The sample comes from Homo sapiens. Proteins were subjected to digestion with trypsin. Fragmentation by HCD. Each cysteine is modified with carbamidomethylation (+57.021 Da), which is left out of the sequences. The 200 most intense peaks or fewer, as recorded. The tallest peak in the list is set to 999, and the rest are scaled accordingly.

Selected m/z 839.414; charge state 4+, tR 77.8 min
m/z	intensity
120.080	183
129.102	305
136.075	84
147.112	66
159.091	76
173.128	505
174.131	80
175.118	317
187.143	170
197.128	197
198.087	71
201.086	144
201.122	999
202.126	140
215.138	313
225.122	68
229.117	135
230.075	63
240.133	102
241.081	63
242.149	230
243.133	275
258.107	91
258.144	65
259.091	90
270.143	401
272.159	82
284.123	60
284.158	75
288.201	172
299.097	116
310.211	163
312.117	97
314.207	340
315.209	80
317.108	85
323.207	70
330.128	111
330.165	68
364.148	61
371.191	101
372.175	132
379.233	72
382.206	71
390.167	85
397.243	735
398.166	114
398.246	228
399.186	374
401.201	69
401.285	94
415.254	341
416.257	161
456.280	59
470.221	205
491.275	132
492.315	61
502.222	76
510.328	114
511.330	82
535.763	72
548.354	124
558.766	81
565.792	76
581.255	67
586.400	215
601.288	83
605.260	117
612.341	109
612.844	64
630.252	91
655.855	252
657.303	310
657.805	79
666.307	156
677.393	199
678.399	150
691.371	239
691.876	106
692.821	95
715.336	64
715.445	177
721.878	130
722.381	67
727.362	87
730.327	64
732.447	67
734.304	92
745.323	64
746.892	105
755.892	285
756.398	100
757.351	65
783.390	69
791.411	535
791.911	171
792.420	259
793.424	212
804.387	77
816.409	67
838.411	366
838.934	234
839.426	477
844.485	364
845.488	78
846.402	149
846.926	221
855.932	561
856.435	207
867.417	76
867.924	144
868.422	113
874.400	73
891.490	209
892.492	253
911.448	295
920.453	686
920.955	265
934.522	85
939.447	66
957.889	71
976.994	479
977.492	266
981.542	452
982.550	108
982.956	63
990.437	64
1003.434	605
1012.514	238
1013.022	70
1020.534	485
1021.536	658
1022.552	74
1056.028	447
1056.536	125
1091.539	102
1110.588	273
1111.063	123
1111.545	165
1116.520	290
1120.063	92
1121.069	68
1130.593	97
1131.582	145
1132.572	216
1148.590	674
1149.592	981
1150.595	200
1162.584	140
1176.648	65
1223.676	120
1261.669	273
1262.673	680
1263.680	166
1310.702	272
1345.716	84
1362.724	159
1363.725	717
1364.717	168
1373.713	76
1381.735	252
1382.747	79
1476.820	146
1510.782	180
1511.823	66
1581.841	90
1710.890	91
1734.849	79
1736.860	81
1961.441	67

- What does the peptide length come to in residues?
  Length: 29 residues.

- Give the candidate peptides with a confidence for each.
  (carb)-Q(deam)LEAEKMELQSALEEAEASLEHEEGKILR
ID confidence: 95%

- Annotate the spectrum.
  internal SL-CO	173.128
internal SL-CO M+1	174.131
y(1)	175.118
internal EA	201.086
internal SL	201.122
internal SL M+1	202.126
internal LE-CO	215.138
internal LE-H2O	225.122
internal EE-H2O	241.081
internal LQ	242.149
internal LE	243.133
a(2)	258.144
internal EE	259.091
internal SAL	272.159
y(2)	288.201
internal EAE-H2O	312.117
internal EAE	330.128
internal SLE	330.165
internal ELQ	371.191
internal LEE	372.175
internal SALE	401.201
y(3)	401.285
y(8)++	491.275
b(8)++	502.222
b(9)++	558.766
y(5)	586.400
y(10)++	612.341
y(10)++ M+1	612.844
y(11)++	655.855
b(11)-H2O++	657.303
b(11)-H2O++ M+1	657.805
b(11)++	666.307
y(12)++	691.371
y(12)++ M+1	691.876
b(12)-H2O++	692.821
y(6)	715.445
y(13)-H2O++	746.892
y(13)++	755.892
y(13)++ M+1	756.398
y(14)++	791.411
y(14)++ M+1	791.911
y(7)	844.485
y(7) M+1	845.488
a(7)	846.402
y(15)-H2O++	846.926
y(15)++	855.932
y(15)++ M+1	856.435
b(7)	874.400
y(16)-H2O++	911.448
y(16)++	920.453
y(16)++ M+1	920.955
y(17)++	976.994
y(17)++ M+1	977.492
y(8)	981.542
y(8) M+1	982.550
b(8)	1003.434
y(18)++	1012.514
y(18)++ M+1	1013.022
y(19)++	1056.028
y(19)++ M+1	1056.536
y(9)	1110.588
y(20)-NH3++	1111.545
b(9)	1116.520
y(20)++	1120.063
y(10)	1223.676
y(11)	1310.702
y(12)-H2O	1363.725
y(12)-H2O M+1	1364.717
y(12)	1381.735
y(12) M+1	1382.747
y(13)	1510.782

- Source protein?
  Myosin-7 (MYH7, P12883), residues 1532 to 1560.

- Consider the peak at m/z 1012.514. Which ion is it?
  The m/z 1012.514 peak is y(18)++, meaning the last 18 residues (ALEEAEASLEHEEGKILR), charge 2+.

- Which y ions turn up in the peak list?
  y1, y2, y3, y5, y6, y7, y8, y9, y10, y11, y12, y13, y14, y15, y16, y17, y18, y19 and y20.

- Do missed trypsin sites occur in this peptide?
  It contains 2, located after K6 and K26.